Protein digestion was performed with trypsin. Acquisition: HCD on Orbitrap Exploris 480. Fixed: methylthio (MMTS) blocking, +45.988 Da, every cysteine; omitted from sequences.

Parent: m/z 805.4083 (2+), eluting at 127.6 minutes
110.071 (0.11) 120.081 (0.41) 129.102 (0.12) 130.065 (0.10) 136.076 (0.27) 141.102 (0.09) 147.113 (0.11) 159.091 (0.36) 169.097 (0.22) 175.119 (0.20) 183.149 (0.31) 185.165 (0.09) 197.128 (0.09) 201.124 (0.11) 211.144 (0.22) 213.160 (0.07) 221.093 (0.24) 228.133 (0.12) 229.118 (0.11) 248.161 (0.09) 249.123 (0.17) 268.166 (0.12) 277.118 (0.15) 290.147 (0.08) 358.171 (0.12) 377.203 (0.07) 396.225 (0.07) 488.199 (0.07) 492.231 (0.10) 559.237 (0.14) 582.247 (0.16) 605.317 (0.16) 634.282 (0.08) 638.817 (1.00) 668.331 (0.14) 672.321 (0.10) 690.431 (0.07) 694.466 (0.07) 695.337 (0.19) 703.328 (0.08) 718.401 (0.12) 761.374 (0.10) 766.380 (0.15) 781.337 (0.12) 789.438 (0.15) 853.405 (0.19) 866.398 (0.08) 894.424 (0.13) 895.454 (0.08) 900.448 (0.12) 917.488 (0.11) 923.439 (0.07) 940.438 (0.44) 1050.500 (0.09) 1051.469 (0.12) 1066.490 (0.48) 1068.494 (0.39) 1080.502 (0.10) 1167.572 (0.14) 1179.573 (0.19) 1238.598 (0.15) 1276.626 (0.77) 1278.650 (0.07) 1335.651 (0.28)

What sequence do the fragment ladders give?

From precursor m/z 805.4083 and charge 2+, the neutral mass comes to 1608.802 Da.

y ladder, starting at 19.018 for water plus a proton, read from the C-terminus:
y1 147.113: +128.095 = K
y2 248.161: +101.048 = T
y3 377.203: +129.042 = E
y4 492.231: +115.028 = D
y5 605.317: +113.086 = L/I
y6 718.401: +113.084 = L/I
y7 789.438: +71.037 = A
y8 917.488: +128.050 = Q
y9 1066.490: +149.002 = C(+45.99)
y10 1179.573: +113.083 = L/I
y11 1276.626: +97.053 = P
MH+ exceeds the last y ion by 333.18, corresponding to a stretch of undetermined residues

Combined: {333.18}PLCQALLDETK. These steps give only the mass of each gap. Any L could be I.

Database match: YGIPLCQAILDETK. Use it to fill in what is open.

Gap 333.18 -> YGI (333.169)
Total: 1608.789 Da calculated, 1608.802 Da from the precursor.

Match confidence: 0.99
What each peak is:
129.102 → y_1-H2O
136.076 → Imm-Y
147.113 → y_1
221.093 → b_2
248.161 → y_2
268.166 → internal-GIP
377.203 → y_3
488.199 → internal-PLCQ
492.231 → y_4
559.237 → internal-PLCQA
605.317 → y_5
638.817 → y_11++
672.321 → internal-PLCQAI
718.401 → y_6
789.438 → y_7
917.488 → y_8
1066.490 → y_9
1179.573 → y_10
1276.626 → y_11